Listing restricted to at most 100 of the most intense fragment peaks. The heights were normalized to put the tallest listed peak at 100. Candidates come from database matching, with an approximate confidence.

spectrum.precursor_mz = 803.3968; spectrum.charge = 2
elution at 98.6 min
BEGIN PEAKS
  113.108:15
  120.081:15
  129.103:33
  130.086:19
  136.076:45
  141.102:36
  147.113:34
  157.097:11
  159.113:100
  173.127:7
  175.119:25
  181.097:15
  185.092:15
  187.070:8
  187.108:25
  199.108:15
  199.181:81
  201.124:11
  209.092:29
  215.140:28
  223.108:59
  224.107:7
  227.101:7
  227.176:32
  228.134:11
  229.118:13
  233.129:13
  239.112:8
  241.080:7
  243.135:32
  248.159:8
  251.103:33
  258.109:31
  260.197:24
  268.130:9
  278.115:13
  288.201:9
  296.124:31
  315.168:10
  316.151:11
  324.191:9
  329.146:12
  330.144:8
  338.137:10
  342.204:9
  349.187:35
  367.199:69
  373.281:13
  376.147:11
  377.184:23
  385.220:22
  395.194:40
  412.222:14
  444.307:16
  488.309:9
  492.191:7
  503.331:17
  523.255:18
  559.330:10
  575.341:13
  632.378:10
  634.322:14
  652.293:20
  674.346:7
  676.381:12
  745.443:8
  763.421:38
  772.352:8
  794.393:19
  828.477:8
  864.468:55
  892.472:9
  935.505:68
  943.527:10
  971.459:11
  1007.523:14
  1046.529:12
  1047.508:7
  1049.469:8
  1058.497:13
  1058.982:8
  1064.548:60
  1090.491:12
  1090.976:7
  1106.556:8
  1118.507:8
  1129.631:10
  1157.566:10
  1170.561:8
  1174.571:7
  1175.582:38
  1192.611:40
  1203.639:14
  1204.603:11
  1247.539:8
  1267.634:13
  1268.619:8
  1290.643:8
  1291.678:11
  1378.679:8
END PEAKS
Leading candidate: EPSVQEATSTSDILK picked at isotope +1
Estimated probability: 0.90
Competing matches: none
Modifications: none | Share of listed intensity explained: 36% | Bond coverage: 12 of 14 | From protein: Serine/arginine repetitive matrix protein 1 (SRRM1, Q8IYB3) | Measured neutral mass: 1604.779 Da (M+1 peak)
Fragment assignments: y1 at 147.113 | y2 at 260.197 | y3 at 373.281 | y4 at 488.309 | y5 at 575.341 | y7 at 763.421 | y8 at 864.468 | y9 at 935.505 | y10 at 1064.548 | y11 at 1192.611 | y12 at 1291.678 | b2 at 227.101 | y1-H2O at 129.103 | y1-NH3 at 130.086 | y10-H2O at 1046.529 | y11-NH3 at 1175.582 | b2-H2O at 209.092 | b3-H2O at 296.124 | b4-H2O at 395.194 | b5-H2O at 523.255 | b6-H2O at 652.293 | a2 at 199.108 | parent-NH3++ at 794.393 | internal SVQ at 315.168 | internal SDI at 316.151 | internal QEA at 329.146 | internal DIL at 342.204 | internal PSVQ at 412.222

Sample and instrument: Origin (species): Homo sapiens. Experimental condition: material: cell line; strain: OVCAR5. The protease used was trypsin. Fragmentation: HCD.